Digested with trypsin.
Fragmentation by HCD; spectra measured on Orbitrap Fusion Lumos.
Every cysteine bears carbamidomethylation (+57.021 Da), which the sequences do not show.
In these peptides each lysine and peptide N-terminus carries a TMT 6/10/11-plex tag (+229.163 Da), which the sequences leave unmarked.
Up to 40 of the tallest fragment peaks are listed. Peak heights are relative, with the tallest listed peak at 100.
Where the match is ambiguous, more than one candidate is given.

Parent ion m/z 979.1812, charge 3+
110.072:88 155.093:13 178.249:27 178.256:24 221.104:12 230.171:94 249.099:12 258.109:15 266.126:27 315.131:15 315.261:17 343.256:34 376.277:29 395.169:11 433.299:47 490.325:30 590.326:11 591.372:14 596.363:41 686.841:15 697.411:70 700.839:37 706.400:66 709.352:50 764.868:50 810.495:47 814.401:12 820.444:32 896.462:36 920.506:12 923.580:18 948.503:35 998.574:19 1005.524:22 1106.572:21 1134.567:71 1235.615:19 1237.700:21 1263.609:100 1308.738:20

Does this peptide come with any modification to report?
The answer is no.

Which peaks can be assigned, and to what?
imm. H 110.072; whole tag 230.171; int EQ 258.109; int HQ 266.126; int QGE 315.131; a1 315.261; b1 343.256; y1 376.277; int EHQ 395.169; y2 433.299; b2 490.325; b3 591.372; y3 596.363; y4 697.411; b10^2 700.839; b4 706.400; b11^2 764.868; y5 810.495; b12^2 814.401; b5 820.444; a6 920.506; y6 923.580; b6 948.503; b7 1005.524; y18-18^2 1106.572; b8 1134.567; a9 1235.615; y9 1237.700; b9 1263.609; y10 1308.738

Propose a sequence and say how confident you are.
{"LFTDNQGEEHQVAGEQIITYGK": "99%"}

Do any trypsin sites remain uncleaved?
No site was missed.